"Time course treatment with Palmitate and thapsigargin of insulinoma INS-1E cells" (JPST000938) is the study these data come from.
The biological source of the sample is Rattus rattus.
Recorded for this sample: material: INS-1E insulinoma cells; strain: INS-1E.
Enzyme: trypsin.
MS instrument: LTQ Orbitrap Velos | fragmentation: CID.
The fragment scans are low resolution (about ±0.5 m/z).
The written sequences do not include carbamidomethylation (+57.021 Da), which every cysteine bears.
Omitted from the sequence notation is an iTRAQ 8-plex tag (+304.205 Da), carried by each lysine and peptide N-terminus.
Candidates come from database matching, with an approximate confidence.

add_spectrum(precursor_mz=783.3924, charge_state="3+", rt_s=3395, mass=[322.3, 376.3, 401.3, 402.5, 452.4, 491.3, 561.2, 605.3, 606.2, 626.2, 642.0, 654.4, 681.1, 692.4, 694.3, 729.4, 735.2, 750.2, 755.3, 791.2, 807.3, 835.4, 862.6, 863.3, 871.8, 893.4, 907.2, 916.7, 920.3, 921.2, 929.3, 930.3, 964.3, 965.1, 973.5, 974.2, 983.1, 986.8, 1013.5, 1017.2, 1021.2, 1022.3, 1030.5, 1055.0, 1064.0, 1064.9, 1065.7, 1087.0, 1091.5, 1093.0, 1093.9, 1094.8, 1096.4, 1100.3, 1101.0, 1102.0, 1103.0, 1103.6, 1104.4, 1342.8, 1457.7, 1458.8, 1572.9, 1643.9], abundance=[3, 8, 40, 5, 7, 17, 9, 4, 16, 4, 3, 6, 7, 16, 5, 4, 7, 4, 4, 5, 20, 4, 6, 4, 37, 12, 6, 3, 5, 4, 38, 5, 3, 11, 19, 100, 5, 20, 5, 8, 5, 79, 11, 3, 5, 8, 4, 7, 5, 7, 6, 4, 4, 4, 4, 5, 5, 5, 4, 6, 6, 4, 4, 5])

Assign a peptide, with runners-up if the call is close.
ADDETETTFSRFQDLLR
Estimated confidence: 99%

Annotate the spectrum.
401.3 is y3 +LLR; 642.0 is y10++; 807.3 is y13++ +TET; 871.8 is y14++ +E; 929.3 is y15++ +D; 986.8 is y16++ +D; 376.3 is b1 +A; 491.3 is b2 +D; 606.2 is b3 +D; 735.2 is b4 +E; 974.2 is b14++; 1022.3 is b15-H2O++; 692.4 is y11++ or b10-H2O++; 965.1 is b6 or b14-H2O++; 402.5 is y3 13C

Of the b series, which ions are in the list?
b1, b2, b3, b4 and b14.

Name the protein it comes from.
Helicase with zinc finger (Helz, A0A8I6AMR5, Rattus norvegicus), residues 1603 to 1619; number of other genes with the same peptide: 1.

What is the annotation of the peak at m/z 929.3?
m/z 929.3 is identified as y15++, representing the last 15 residues (DETETTFSRFQDLLR), charge 2+.

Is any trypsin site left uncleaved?
1 (after R11).